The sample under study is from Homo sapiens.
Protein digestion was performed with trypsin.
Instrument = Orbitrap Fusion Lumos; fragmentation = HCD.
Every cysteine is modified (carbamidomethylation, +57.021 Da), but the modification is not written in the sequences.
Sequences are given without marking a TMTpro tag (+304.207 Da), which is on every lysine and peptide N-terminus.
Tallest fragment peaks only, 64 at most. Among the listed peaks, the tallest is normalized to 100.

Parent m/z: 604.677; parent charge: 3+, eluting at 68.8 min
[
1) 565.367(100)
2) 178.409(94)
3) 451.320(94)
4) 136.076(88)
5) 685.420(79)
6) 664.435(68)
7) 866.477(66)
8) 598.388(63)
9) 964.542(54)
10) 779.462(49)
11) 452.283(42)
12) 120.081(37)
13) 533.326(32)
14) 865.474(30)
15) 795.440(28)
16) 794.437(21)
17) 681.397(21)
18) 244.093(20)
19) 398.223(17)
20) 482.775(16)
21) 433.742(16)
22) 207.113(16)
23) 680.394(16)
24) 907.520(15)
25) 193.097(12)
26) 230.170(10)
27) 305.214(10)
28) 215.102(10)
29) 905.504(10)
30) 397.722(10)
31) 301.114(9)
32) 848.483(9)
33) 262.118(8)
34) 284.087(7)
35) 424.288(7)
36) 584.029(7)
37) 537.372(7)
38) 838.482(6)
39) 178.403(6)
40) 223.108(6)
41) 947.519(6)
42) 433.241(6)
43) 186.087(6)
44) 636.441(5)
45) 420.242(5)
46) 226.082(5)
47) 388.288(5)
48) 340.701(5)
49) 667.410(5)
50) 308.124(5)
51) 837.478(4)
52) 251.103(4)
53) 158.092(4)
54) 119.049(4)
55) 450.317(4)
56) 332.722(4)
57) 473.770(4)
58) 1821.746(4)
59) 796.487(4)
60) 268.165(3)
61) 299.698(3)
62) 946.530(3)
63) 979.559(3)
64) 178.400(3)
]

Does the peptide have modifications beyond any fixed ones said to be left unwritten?
The answer is no.

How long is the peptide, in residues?
Residues: 10.

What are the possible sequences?
1) FLVDQGYSFK | almost certain

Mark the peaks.
120.08 -> immonium F; 136.08 -> immonium Y; 158.09 -> internal QG-CO; 186.09 -> internal QG; 215.10 -> internal VD; 223.11 -> internal YS-CO; 244.09 -> internal DQ; 251.10 -> internal YS; 299.70 -> y2^2+; 301.11 -> internal DQG; 305.21 -> cleaved tag; 308.12 -> internal GYS; 424.29 -> a1; 451.32 -> y1; 452.28 -> b1; 537.37 -> a2; 565.37 -> b2; 598.39 -> y2; 636.44 -> a3; 664.44 -> b3; 667.41 -> y3-H2O; 685.42 -> y3; 779.46 -> b4; 848.48 -> y4; 905.50 -> y5; 907.52 -> b5; 946.53 -> b6-H2O; 947.52 -> b6-NH3; 964.54 -> b6

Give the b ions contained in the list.
b1, b2, b3, b4, b5 and b6.

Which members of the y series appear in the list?
y1, y2, y3, y4 and y5.

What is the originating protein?
General transcription and DNA repair factor IIH helicase/translocase subunit XPB (ERCC3, P19447), residues 679 to 688.

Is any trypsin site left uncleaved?
Missed sites: 0.